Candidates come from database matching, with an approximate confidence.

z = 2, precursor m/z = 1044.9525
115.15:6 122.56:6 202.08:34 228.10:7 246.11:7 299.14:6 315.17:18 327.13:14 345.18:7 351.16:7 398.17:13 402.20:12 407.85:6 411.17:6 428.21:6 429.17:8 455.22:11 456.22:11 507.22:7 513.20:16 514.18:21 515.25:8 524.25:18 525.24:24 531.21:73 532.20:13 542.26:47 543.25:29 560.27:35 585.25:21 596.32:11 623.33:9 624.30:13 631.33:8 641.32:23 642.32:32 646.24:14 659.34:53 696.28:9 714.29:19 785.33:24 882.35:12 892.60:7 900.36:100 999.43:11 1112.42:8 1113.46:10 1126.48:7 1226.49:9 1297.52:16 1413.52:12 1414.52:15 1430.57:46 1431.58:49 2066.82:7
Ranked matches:
1. SNISSAVPASAEEEADPDNAD: 0.90
Molecular formula: C83H129N23O40
Precursor mass error: +6.6 ppm
Intensity explained: 58%
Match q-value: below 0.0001
Protein: Protein RecA (recA, A0A8S0WQA3)
Protein's organism: Acididesulfobacillus acetoxydans
Neutral mass: 2087.890 Da
Residues the ladder does not order: S1-N2, S5-A6, P8-A15, P17-D21
Peak assignments: 531.21 (y5), 646.24 (y6), 1430.57 (y14), 202.08 (b2), 315.17 (b3), 402.20 (b4), 560.27 (b6), 659.34 (b7), 513.20 (y5-H2O), 514.18 (y5-NH3), 1413.52 (y14-NH3), 542.26 (b6-H2O), 543.25 (b6-NH3), 641.32 (b7-H2O), 642.32 (b7-NH3), 228.10 (internal SSA-H2O), 246.11 (internal SSA), 327.13 (internal PDN), 345.18 (internal SSAV), 398.17 (internal PDNA), 585.25 (internal PASAEE), 1414.52 (y14-NH3 13C), 1431.58 (y14 13C)

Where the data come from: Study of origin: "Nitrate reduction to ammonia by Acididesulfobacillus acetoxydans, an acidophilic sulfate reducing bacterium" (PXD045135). The sample was sourced from Acididesulfobacillus acetoxydans. The proteins were cleaved with trypsin. Run on Orbitrap Exploris 480, fragmented with HCD.